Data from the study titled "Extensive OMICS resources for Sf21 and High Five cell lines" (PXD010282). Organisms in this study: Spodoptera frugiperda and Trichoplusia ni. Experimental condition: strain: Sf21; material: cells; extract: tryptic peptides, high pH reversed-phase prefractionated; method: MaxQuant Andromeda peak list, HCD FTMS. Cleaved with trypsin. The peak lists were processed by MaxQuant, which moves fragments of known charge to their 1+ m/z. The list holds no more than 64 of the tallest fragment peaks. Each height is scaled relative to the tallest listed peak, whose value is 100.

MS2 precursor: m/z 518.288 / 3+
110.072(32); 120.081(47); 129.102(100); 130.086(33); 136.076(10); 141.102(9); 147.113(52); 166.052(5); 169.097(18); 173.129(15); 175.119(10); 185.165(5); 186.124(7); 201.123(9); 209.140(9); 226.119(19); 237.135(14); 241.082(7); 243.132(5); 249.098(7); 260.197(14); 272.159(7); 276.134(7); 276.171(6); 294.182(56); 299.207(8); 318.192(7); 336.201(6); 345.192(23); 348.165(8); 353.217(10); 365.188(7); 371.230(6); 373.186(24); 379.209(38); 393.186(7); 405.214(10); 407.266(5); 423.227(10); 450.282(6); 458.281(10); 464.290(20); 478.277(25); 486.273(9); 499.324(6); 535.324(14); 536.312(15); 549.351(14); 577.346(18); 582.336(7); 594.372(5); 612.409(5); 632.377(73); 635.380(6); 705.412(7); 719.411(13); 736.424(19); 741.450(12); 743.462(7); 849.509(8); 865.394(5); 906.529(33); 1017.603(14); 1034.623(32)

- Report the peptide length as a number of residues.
  14 amino acid residues.

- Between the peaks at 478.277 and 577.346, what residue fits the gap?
  The gap comes to 99.069. The residue that fits is valine (V), residue mass 99.068.

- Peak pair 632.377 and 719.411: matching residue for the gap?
  The two peaks differ by 87.034; this matches serine (S), residue mass 87.032.

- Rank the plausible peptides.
  IQHVVQESPAGFLK, probability 0.99

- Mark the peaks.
  H immonium	110.072
F immonium	120.081
y1-18	129.102
y1-17	130.086
y1	147.113
int. PAG	226.119
y2	260.197
int. AGF	276.134
int. HVV	336.201
int. PAGF	373.186
b3	379.209
y3	407.266
a4	450.282
y4	464.290
b4	478.277
int. PAGFL	486.273
y5	535.324
a5	549.351
b5	577.346
y6	632.377
y7	719.411

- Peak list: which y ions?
  y1, y2, y3, y4, y5, y6 and y7.

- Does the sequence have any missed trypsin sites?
  No site was missed.